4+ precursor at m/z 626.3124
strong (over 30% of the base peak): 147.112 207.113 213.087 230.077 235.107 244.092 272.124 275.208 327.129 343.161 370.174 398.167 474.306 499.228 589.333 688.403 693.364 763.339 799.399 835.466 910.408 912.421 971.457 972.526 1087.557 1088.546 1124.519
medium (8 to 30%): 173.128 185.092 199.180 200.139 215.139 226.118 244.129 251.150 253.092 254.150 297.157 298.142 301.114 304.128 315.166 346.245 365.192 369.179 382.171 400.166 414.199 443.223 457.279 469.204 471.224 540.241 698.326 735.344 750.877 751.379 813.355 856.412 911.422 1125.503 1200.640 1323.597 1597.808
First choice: GAN(+0.98)GVAYASLPDNAIDHFVDQAKK, highly likely
Modified residues: deamidation on N3; Calculated mass: 2501.2187 Da; Precursor error: +0.7 ppm; Matched intensity: 52%; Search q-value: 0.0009; Source protein: Pyruvate carboxylase (MMYC01_202948, A0A175WCZ7); Precursor neutral mass: 2501.220 Da; Order not fixed by the main ion series: G1-N3, V5-A6, Y7-L10, N13-A14
Peaks accounted for: 799.399 y_14²⁺, 398.167 internal-PDNA, 327.129 internal-PDN, 1087.557 y_9, 972.526 y_8, 835.466 y_7, 589.333 y_5, 275.208 y_2, 688.403 y_6, 693.364 y_12²⁺, 343.161 internal-VDQ, 474.306 y_4, 244.092 b_3, 499.228 internal-DHFV, 147.112 y_1, 272.124 internal-N(+0.98)GV, 301.114 b_4, 751.379 y_13²⁺ M+1, 414.199 internal-DNAI, 457.279 y_4-NH3, 750.877 y_13²⁺, 471.224 b_6, 443.223 a_6, 1597.808 y_14, 1200.640 y_10, 346.245 y_3, 382.171 b_5-H2O

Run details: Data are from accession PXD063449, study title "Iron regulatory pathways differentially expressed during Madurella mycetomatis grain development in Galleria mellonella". Species sampled: Madurella mycetomatis. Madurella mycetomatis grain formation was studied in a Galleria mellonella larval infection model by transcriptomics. The sample: strain: MM55; material: mycelia; treatment: iron limitation; time: 7 days; medium: iron-deplete yeast nitrogen base with glucose and glutamine, pH 6.5; extract: SDS lysate, FASP tryptic digest. The proteins had been digested by trypsin. Measured on Q Exactive (HCD).